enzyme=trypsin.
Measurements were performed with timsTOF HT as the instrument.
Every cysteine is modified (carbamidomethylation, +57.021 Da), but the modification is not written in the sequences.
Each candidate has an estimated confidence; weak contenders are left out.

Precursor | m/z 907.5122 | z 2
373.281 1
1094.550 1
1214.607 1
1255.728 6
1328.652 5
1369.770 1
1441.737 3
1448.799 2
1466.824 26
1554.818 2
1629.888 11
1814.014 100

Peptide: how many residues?
It contains 16 residues.

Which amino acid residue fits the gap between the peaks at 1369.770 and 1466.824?
The gap comes to 97.054. The residue that fits is proline (P), residue mass 97.053.

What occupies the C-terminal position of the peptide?
It is lysine (K).

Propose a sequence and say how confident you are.
AIYPNPSKDEVNILLK (99%)

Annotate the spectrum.
373.281 = y3, 1255.728 = y11, 1369.770 = y12, 1466.824 = y13, 1629.888 = y14, 1214.607 = b11, 1328.652 = b12, 1441.737 = b13, 1554.818 = b14, 1814.014 = precursor

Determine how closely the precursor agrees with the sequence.
The mass error is +6.2 ppm, as the calculated m/z is 907.5066.

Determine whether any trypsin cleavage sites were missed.
The missed-cleavage count is 1, with no cut after K8.

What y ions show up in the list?
y3, y11, y12, y13 and y14.